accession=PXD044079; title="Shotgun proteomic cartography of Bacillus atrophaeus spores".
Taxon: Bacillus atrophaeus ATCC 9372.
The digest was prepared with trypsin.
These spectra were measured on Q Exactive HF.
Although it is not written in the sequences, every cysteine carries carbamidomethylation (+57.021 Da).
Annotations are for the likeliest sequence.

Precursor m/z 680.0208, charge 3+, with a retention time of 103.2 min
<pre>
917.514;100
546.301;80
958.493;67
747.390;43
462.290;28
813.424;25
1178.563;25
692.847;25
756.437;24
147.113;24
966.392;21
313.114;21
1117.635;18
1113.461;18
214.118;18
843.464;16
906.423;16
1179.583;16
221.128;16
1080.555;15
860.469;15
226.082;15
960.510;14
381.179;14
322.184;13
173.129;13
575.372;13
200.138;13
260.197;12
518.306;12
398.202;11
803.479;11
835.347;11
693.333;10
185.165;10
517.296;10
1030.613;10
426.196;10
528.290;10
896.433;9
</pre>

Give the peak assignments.
147.113: y1 +K, 260.197: y2 +I, 517.296: y4 +QE, 747.390: y6 +TE, 860.469: y7 +L, 1080.555: y9 +YG, 546.301: b4, 322.184: b5++ +P, 756.437: b6 +L, 843.464: b7 +S, 958.493: b8 +D, 1178.563: b10 +YG, 528.290: b4-H2O, 518.306: a4

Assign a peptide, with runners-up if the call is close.
RELFPLSDYGLTEQEIK, secure, 99%

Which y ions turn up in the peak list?
y1, y2, y4, y6, y7 and y9.

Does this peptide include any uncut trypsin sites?
Missed cleavage count: 1; located after R1.

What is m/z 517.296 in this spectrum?
Identity of m/z 517.296: y4 - the last 4 residues (QEIK), charge 1+.